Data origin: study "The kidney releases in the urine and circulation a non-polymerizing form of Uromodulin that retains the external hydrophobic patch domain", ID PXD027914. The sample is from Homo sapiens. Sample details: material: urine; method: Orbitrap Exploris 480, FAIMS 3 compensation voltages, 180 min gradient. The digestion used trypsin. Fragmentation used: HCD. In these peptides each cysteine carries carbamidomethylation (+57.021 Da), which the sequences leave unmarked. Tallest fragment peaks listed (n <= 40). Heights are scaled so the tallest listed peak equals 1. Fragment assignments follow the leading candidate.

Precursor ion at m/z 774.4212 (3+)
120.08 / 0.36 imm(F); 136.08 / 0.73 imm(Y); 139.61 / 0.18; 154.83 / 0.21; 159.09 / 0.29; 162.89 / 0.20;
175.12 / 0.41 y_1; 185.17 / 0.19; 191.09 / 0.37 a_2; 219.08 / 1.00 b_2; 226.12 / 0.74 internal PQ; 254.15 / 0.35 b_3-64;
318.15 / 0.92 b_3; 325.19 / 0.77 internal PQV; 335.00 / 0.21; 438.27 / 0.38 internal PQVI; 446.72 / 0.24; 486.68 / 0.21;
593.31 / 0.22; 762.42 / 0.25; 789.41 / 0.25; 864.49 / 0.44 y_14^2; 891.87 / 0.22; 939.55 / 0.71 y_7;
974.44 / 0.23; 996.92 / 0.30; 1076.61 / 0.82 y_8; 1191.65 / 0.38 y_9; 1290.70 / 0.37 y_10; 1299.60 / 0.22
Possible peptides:
1. M[Oxidation]AVLYPQVIVDHPFFFLIR - 90%
PTMs: oxidation on M1
Molecular formula: C114H169N25O25S
Mass error: -1.1 ppm
Backbone bonds with an ion: 8 of 18
Observed mass: 2320.242 Da
Residues whose order the peaks leave open: M1-A2, L4-Y5, P6-I9, P13-I18